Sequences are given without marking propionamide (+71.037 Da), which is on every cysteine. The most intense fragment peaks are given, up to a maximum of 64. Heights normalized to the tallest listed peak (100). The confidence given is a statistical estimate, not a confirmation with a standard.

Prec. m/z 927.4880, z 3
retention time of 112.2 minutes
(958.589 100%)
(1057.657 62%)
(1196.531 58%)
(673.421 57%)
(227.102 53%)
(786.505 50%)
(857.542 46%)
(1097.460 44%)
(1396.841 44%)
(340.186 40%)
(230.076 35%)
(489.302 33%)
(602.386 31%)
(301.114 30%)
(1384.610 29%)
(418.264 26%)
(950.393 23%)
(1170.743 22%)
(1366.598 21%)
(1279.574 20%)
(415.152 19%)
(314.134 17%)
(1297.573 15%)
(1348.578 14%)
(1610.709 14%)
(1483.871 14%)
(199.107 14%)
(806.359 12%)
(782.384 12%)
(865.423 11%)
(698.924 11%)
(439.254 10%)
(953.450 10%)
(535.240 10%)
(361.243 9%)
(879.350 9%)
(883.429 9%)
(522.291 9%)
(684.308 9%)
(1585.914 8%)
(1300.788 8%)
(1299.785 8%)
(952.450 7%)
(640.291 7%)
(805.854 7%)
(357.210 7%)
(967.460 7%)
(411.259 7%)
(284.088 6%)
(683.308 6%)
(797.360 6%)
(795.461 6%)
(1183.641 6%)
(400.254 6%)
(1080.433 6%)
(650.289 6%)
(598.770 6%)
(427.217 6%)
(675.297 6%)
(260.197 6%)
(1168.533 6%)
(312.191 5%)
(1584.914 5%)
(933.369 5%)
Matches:
#1 NDANPETHAFVTSPEIVTALAIAGTLK [secure, 99%]
Modified residues: none
Calculated monoisotopic mass: 2779.4392 Da
Intensity explained: 90%
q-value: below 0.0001
Order not fixed by the main ion series: N1-D2, P5-H8, L26-K27
Peaks accounted for:
- internal-PE-CO, 199.107
- internal-PE, 227.102
- b2, 230.076
- y2, 260.197
- b3-NH3, 284.088
- b3, 301.114
- internal-SPE, 314.134
- internal-PEI, 340.186
- internal-TALA, 357.210
- y3, 361.243
- y4-H2O, 400.254
- b4, 415.152
- y4, 418.264
- internal-SPEI, 427.217
- internal-PEIV, 439.254
- y5, 489.302
- b11^2, 598.770
- y6, 602.386
- b12-H2O^2, 640.291
- y7, 673.421
- internal-PETHAF, 683.308
- y14^2, 698.924
- y8, 786.505
- b15^2, 805.854
- b15^2 isotope, 806.359
- y9, 857.542
- b8, 879.350
- b9-NH3, 933.369
- b9, 950.393
- b18-H2O^2, 953.450
- y10, 958.589
- y11, 1057.657
- b10-NH3, 1080.433
- b10, 1097.460
- a11, 1168.533
- y12, 1170.743
- y23^2, 1183.641
- b11, 1196.531
- b12-H2O, 1279.574
- b12, 1297.573
- y13, 1299.785
- y13 isotope, 1300.788
- b13-H2O, 1366.598
- b13, 1384.610
- y14, 1396.841
- y15, 1483.871
- y16, 1584.914
- y16 isotope, 1585.914
- b15, 1610.709

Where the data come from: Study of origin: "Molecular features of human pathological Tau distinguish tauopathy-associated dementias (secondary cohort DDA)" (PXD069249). The sample comes from Homo sapiens. Sample details: material: brain tissue, Brodmann area 39; extract: sarkosyl-insoluble fraction; clinical group: Pick's disease. Peptides were generated by digestion with trypsin. Peptides were fragmented with HCD and the spectra were recorded on Q Exactive HF.